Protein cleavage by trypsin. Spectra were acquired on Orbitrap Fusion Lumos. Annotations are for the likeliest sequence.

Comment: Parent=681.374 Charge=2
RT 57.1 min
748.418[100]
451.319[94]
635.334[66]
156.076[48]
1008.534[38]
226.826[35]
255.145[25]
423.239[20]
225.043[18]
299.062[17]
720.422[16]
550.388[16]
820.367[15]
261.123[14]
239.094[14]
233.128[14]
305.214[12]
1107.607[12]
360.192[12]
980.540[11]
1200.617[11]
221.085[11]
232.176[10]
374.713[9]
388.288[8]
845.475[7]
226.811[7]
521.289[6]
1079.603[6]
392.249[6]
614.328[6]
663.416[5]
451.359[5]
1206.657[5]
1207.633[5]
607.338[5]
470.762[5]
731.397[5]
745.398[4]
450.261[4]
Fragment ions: {"156.076": "y1 +H", "255.145": "y2 +V", "614.328": "y5 +PYV", "392.249": "b1 +(+304.21)-S", "521.289": "b2 +E", "635.334": "b3 +N", "748.418": "b4 +L", "845.475": "b5 +P", "1008.534": "b6 +Y", "1107.607": "b7 +V", "1206.657": "b8 +V", "731.397": "b4-NH3", "607.338": "a3", "720.422": "a4", "980.540": "a6", "1079.603": "a7", "233.128": "int PY-CO", "261.123": "int PY", "360.192": "int PYV", "305.214": "intact tag"}
Proposed peptide: (+304.21)-SENLPYVVH
Chance of being right: 99%
Other contenders: none close
Modifications: a TMTpro tag on the N-terminus; Molecular formula: C56[13C]7H97N13[15N]2O18; Monoisotopic mass: 1360.7312 Da; Explained intensity: 57%; Cleavages seen: 8 of 8; Protein match: ABC transporter, substrate binding protein (appA, Q6ML31); Position in protein: 288-296; Organism: Bdellovibrio bacteriovorus; Observed mass: 1360.733 Da; Termini: one end was not made by the enzyme